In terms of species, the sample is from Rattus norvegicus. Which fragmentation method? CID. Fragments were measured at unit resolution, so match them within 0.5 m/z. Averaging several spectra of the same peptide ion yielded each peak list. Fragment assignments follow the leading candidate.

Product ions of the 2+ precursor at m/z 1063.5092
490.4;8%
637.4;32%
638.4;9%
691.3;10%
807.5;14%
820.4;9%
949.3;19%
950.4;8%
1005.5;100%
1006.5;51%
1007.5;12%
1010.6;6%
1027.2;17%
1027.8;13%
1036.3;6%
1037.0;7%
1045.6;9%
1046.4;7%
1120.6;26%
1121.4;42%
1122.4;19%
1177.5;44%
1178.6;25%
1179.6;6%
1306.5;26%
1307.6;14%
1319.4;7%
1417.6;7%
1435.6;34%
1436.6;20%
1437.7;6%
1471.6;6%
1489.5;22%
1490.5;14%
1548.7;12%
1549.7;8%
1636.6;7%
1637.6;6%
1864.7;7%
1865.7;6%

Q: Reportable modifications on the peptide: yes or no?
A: The answer is no.

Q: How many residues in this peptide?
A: 19 amino acid residues.

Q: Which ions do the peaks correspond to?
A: y4 (490.4), y5 (637.4), y5 13C (638.4), b6 (691.3), y7 (807.5), b7 (820.4), b8 (949.3), b8 13C (950.4), y9 (1005.5), y10 (1120.6), b10 (1121.4), b10 13C (1122.4), y11 (1177.5), y11 13C (1178.6), y12 (1306.5), y12 13C (1307.6), b12 (1319.4), y13-H2O (1417.6), y13 (1435.6), y13 13C (1436.6), b14-H2O (1471.6), b14 (1489.5), b14 13C (1490.5), y14 (1548.7), y14 13C (1549.7), b15 (1636.6), b15 13C (1637.6)

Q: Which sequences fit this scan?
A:
#1 LMDFAIEEGDPTGIFDLSR	0.99